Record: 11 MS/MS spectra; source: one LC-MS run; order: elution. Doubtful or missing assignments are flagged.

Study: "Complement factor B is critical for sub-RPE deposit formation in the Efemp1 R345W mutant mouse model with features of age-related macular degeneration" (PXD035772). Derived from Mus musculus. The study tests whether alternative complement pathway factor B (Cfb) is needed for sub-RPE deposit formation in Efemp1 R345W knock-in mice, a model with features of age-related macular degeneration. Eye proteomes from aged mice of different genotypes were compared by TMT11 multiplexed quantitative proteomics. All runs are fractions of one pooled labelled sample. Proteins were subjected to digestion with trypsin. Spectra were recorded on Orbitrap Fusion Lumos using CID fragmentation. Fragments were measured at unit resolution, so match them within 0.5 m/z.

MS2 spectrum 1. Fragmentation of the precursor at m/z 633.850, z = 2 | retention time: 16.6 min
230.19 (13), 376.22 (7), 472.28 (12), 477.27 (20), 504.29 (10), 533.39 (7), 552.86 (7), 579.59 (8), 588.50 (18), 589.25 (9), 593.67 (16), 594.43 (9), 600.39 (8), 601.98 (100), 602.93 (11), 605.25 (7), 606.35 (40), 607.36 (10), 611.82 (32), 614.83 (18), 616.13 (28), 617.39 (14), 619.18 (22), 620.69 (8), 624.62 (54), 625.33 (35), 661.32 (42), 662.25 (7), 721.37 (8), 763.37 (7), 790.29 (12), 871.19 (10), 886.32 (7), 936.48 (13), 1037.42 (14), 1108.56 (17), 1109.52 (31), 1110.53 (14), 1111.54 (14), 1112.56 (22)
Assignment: (+229.16)-TNTDETK(+229.16), probability 99%
Theoretical neutral mass: 1265.6869 Da
Peak assignments: 376.22 is y1, 477.27 is y2, 606.35 is y3, 607.36 is y3 isotope, 624.62 is p-H2O++, 661.32 is b4, 662.25 is b4 isotope, 721.37 is y4, 790.29 is b5, 936.48 is y6

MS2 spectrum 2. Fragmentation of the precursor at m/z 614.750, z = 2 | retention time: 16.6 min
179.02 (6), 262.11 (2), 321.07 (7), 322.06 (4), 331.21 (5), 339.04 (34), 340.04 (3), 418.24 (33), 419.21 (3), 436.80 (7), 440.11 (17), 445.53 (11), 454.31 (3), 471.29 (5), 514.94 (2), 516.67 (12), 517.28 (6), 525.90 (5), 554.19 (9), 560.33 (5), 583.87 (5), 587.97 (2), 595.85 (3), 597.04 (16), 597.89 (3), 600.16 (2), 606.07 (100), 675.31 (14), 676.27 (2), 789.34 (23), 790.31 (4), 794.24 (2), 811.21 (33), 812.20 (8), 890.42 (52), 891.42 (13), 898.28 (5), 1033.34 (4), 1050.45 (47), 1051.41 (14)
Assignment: (+229.16)-TSPC(+57.02)NTC(+57.02)C(+57.02), probability 99%
Theoretical neutral mass: 1227.4885 Da
Peak assignments: 179.02 is y1, 321.07 is y2-H2O, 331.21 is b1, 339.04 is y2, 418.24 is b2, 419.21 is b2 isotope, 440.11 is y3, 554.19 is y4, 606.07 is p-H2O++, 675.31 is b4, 676.27 is b4 isotope, 789.34 is b5, 790.31 is b5 isotope, 794.24 is y6-NH3, 811.21 is y6, 812.20 is y6 isotope, 890.42 is b6, 891.42 is b6 isotope, 898.28 is y7, 1033.34 is b7-NH3, 1050.45 is b7, 1051.41 is b7 isotope

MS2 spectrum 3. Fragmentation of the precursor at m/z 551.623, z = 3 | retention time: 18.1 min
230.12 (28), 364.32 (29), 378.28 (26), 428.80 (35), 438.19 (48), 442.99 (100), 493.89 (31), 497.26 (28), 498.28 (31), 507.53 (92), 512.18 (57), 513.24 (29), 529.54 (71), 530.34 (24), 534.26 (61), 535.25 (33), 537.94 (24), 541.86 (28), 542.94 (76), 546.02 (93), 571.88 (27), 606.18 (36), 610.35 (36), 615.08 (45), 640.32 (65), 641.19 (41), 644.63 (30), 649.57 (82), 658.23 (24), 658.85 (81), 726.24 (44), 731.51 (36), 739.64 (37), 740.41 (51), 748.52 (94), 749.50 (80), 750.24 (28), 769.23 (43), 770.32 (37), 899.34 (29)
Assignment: (+229.16)-RQLQEEQSSYR, probability 99%
Theoretical neutral mass: 1651.8481 Da
Peak assignments: 378.28 is b4++, 442.99 is b5++, 497.26 is b2-NH3, 507.53 is b6++, 512.18 is y4, 615.08 is b8++, 640.32 is y5, 658.23 is b9++, 739.64 is b10++, 769.23 is y6

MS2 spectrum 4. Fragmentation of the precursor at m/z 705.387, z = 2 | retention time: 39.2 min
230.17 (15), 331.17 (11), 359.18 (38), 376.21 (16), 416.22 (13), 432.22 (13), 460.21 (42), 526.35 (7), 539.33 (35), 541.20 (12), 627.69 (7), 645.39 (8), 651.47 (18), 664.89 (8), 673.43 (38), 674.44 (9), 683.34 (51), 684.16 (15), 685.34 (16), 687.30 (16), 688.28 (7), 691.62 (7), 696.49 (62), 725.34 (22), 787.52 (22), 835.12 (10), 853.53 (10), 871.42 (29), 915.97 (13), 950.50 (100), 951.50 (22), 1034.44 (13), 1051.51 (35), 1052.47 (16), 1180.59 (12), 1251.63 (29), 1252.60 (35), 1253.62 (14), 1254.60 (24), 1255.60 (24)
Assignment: (+229.16)-ETPQGEYK(+229.16), probability 99%
Theoretical neutral mass: 1408.7604 Da
Peak assignments: 331.17 is a1, 359.18 is b1, 376.21 is y1, 432.22 is a2, 460.21 is b2, 526.35 is y7++, 539.33 is y2, 685.34 is b4, 696.49 is p-H2O++, 725.34 is y4, 853.53 is y5, 871.42 is b6, 950.50 is y6, 951.50 is y6 isotope, 1034.44 is b7, 1051.51 is y7, 1052.47 is y7 isotope

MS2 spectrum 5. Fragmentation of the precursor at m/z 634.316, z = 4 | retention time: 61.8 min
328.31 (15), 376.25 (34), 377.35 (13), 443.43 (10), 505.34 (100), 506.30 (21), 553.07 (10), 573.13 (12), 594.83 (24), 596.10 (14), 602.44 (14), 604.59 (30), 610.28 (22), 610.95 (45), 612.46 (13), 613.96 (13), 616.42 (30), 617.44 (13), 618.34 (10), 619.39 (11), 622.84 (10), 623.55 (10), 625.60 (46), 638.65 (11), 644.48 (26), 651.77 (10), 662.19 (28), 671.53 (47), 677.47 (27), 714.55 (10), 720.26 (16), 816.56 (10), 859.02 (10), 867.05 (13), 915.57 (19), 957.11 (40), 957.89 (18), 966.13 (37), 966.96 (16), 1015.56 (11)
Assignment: (+229.16)-SHNSFTC(+57.02)QVTHEGDTVEK(+229.16), probability 98%
Theoretical neutral mass: 2533.2273 Da
Peak assignments: 328.31 is b4++, 376.25 is y1, 377.35 is y1 isotope, 505.34 is y2, 506.30 is y2 isotope, 604.59 is y3, 610.95 is b14+++, 622.84 is y9++, 644.48 is b15+++, 677.47 is b16+++, 816.56 is y12++, 867.05 is y13++, 915.57 is b14++, 957.11 is b15-H2O++, 966.13 is b15++, 1015.56 is b16++

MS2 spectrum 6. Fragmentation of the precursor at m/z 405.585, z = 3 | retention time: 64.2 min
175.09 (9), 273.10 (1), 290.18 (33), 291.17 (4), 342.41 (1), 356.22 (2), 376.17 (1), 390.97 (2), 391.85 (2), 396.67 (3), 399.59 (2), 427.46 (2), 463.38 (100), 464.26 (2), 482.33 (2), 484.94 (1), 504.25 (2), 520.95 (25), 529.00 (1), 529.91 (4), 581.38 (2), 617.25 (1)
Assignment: (+229.16)-RIVLVDDR, probability 99%
Theoretical neutral mass: 1213.7346 Da
Peak assignments: 175.09 is y1, 290.18 is y2, 356.22 is b4++, 463.38 is b6++, 504.25 is y4, 520.95 is b7++

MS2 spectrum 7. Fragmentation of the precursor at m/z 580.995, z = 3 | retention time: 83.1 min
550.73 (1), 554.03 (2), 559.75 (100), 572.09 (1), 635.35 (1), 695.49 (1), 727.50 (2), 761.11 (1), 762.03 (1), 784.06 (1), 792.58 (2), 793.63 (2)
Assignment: (+229.16)-M(+15.99)K(+229.16)YENELALR, probability 90%
Theoretical neutral mass: 1739.9646 Da
Peak assignments: no ion series assigned

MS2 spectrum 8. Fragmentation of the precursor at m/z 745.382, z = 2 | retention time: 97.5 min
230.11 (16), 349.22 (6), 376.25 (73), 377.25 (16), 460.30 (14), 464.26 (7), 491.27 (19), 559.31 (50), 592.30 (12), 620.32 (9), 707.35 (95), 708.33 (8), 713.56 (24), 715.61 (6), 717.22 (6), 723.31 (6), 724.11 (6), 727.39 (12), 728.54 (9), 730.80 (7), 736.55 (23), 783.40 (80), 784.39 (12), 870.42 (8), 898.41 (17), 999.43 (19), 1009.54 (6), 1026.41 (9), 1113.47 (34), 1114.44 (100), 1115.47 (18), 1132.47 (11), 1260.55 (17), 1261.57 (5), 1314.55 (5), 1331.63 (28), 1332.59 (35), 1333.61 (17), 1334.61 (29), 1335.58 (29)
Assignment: (+229.16)-FSQDYEDK(+229.16), probability 99%
Theoretical neutral mass: 1488.7502 Da
Peak assignments: 349.22 is a1, 376.25 is y1, 377.25 is b1, 464.26 is b2, 491.27 is y2, 592.30 is b3, 620.32 is y3, 707.35 is b4, 708.33 is b4 isotope, 736.55 is p-H2O++, 783.40 is y4, 784.39 is y4 isotope, 870.42 is b5, 898.41 is y5, 999.43 is b6, 1009.54 is y6-NH3, 1026.41 is y6, 1113.47 is y7, 1114.44 is b7, 1115.47 is b7 isotope

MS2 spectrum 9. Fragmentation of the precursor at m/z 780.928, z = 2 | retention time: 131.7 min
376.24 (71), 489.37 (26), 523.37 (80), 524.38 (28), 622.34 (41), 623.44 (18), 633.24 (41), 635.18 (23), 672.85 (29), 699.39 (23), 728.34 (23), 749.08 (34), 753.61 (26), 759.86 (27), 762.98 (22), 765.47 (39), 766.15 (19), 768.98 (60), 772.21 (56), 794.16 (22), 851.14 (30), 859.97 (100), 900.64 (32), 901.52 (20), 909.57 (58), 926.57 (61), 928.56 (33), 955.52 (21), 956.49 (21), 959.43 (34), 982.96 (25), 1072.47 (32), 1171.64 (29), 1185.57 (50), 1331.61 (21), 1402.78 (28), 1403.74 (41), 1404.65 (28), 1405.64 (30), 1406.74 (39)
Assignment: (+229.16)-C(+57.02)NEYYLLK(+229.16), probability 99%
Theoretical neutral mass: 1559.8423 Da
Peak assignments: 376.24 is y1, 489.37 is y2, 633.24 is b3, 765.47 is y4, 772.21 is p-H2O++, 928.56 is y5, 959.43 is b5, 1072.47 is b6, 1171.64 is y7, 1185.57 is b7

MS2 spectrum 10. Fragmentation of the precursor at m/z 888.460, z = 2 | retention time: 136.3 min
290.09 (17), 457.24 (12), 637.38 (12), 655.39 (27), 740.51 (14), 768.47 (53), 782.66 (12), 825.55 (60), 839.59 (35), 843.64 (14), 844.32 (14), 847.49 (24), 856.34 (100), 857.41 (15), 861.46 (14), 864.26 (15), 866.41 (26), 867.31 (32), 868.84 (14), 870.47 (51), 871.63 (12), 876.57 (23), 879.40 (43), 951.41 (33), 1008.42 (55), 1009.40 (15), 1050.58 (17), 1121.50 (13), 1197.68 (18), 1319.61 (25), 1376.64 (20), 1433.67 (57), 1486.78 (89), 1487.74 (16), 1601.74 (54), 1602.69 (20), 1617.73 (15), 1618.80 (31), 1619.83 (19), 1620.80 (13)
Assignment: (+229.16)-LGGPTLGPGAFSSDDR, probability 99%
Theoretical neutral mass: 1774.9053 Da
Peak assignments: 290.09 is y2, 457.24 is b3, 637.38 is b5-H2O, 655.39 is b5, 740.51 is a6, 768.47 is b6, 825.55 is b7, 879.40 is p-H2O++, 951.41 is y9, 1008.42 is y10, 1009.40 is y10 isotope, 1050.58 is b10, 1121.50 is y11, 1197.68 is b11, 1319.61 is y13, 1376.64 is y14, 1433.67 is y15, 1486.78 is b14, 1487.74 is b14 isotope, 1601.74 is b15, 1602.69 is b15 isotope

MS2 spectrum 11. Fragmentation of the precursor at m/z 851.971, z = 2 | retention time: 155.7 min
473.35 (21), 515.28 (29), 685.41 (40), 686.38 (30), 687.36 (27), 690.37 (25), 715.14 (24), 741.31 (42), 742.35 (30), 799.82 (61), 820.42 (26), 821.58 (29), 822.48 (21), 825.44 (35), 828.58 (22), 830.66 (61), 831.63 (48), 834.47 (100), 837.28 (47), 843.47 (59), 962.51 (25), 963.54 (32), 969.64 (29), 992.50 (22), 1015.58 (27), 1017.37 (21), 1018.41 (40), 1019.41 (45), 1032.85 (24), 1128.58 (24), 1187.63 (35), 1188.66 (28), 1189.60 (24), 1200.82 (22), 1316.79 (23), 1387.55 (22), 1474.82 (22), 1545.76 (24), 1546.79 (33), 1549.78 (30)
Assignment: (+229.16)-SASTLC(+57.02)LPEVGLAR, probability 60%
Peak assignments: 515.28 is y5, 741.31 is y7, 821.58 is a6, 962.51 is b7